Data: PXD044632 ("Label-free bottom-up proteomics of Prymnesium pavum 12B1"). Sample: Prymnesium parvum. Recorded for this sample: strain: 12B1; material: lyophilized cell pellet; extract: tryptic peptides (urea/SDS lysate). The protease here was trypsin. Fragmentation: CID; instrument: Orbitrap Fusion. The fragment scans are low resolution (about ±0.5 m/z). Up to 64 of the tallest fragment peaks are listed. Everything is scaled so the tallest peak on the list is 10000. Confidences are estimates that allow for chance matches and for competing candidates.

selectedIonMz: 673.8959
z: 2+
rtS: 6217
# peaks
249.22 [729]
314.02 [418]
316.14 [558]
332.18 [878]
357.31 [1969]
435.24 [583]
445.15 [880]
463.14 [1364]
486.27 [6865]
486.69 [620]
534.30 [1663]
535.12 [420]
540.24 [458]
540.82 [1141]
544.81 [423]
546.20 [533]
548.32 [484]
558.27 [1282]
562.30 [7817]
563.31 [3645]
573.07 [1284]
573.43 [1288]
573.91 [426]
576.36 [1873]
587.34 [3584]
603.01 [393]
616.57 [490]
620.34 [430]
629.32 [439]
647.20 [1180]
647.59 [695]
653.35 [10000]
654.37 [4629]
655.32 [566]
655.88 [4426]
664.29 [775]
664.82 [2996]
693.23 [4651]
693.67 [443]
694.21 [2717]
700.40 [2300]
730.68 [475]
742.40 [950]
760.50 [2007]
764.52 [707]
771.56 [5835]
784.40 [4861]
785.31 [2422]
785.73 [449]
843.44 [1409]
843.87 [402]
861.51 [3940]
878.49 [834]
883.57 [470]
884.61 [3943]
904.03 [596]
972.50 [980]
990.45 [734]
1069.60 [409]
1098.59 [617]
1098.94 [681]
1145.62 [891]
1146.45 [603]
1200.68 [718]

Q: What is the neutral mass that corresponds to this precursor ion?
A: Mass (neutral) 1345.777 Da, computed as (m/z − 1.00728) × 2.

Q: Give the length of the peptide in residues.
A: 12 residues in total.

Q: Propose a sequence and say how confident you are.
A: FTTLIALTEPLK
Probability: 99%

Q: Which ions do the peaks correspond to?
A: 249.22 b2; 332.18 b3-H2O; 357.31 y3; 435.24 a4; 445.15 b4-H2O; 463.14 b4; 486.27 y4; 540.82 y10-H2O++; 548.32 a5; 558.27 b5-H2O; 576.36 b5; 587.34 y5; 629.32 b6-H2O; 664.82 parent-H2O++; 700.40 y6; 742.40 b7-H2O; 760.50 b7; 771.56 y7; 843.44 b8-H2O; 861.51 b8; 884.61 y8; 972.50 b9-H2O; 990.45 b9; 1069.60 b10-H2O; 1098.59 y10; 1200.68 b11

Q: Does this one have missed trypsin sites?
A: Zero.